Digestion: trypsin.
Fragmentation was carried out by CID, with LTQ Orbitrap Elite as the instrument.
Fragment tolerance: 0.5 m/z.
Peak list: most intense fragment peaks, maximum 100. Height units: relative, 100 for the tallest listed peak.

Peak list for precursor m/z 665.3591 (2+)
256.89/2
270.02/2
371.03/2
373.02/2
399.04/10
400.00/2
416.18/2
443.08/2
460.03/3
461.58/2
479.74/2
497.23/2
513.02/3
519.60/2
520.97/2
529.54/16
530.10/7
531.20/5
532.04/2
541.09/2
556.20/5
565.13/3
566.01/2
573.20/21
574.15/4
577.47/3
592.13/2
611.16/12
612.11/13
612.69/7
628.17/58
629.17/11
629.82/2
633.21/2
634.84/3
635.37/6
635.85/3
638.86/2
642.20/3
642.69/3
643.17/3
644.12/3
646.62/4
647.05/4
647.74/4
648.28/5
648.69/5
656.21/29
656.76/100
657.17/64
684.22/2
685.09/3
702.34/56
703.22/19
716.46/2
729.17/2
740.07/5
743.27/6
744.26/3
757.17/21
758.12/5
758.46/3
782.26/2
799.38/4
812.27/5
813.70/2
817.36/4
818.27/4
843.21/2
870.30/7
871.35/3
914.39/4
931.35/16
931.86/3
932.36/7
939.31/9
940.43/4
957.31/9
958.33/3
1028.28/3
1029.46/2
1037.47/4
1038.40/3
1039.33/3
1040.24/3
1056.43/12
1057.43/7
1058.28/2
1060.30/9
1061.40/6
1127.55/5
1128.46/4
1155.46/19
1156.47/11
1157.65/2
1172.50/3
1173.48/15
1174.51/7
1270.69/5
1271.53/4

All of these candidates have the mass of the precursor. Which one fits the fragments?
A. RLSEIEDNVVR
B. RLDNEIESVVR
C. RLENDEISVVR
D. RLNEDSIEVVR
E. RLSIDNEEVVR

Option: C; peptide: RLENDEISVVR.

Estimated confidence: 99%
Interpreted peaks: {"573.20": "y5", "702.34": "y6", "817.36": "y7", "931.35": "y8", "1060.30": "y9", "1173.48": "y10", "270.02": "b2", "399.04": "b3", "628.17": "b5", "757.17": "b6", "870.30": "b7", "957.31": "b8", "1056.43": "b9", "1155.46": "b10", "556.20": "y5-17", "799.38": "y7-18", "611.16": "b5-17", "939.31": "b8-18", "371.03": "a3", "656.21": "precursor-18^2", "657.17": "precursor-17^2", "400.00": "b3 isotope", "574.15": "y5 isotope", "629.17": "b5 isotope", "703.22": "y6 isotope", "758.12": "b6 isotope", "871.35": "b7 isotope", "940.43": "b8-18 isotope", "958.33": "b8 isotope", "1057.43": "b9 isotope", "1061.40": "y9 isotope", "1174.51": "y10 isotope"}